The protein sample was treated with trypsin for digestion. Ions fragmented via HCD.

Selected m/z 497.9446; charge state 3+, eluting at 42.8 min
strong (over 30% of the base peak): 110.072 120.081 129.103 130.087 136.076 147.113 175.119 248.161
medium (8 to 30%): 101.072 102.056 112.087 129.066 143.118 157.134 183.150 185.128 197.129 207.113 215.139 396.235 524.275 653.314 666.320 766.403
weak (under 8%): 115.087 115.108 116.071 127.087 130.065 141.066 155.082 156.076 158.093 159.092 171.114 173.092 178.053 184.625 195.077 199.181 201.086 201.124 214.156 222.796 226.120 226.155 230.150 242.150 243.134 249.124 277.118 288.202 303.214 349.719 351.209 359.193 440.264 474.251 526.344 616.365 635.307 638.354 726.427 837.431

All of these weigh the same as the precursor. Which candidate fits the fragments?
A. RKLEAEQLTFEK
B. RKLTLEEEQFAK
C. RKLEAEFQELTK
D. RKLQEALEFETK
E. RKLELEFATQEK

Option D.

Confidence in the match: 99%
What each peak is: {"imm. F": 120.081, "y1-H2O+": 129.103, "y1+": 147.113, "y2+": 248.161, "y1-NH3+": 130.087, "imm. E": 102.056, "imm. Q": 101.072, "y4+": 524.275, "y5+": 653.314, "imm. R-NH3": 112.087, "y6+": 766.403, "y3-H2O+": 359.193, "y5-H2O+": 635.307, "b6+": 726.427, "b4+": 526.344, "y7+": 837.431, "y2-NH3++": 116.071, "b5-NH3+": 638.354, "y2-H2O+": 230.150}